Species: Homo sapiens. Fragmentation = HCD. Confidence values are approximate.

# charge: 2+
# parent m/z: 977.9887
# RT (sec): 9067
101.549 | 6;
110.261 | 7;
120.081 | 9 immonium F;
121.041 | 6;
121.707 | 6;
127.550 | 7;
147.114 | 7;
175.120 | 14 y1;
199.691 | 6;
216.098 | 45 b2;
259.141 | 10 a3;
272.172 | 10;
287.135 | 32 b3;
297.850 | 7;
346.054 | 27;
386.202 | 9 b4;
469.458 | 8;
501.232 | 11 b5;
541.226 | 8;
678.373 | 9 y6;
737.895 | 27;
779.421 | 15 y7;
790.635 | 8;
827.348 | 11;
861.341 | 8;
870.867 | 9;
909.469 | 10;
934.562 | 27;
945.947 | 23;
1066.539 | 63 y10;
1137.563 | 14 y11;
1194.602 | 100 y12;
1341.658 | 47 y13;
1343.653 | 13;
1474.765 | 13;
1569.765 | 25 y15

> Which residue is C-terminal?
The residue is arginine (R).

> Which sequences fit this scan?
NTAVDLFGAGTETTSTTLR 0.99

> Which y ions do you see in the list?
y1, y6, y7, y10, y11, y12, y13 and y15.

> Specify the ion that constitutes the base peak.
Ion: y12. m/z: 1194.602. Corresponds to the last 12 residues (GAGTETTSTTLR), charge 1+.

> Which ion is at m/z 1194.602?
The signal at m/z 1194.602 corresponds to y12, namely the last 12 residues (GAGTETTSTTLR), charge 1+.

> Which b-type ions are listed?
b2, b3, b4 and b5.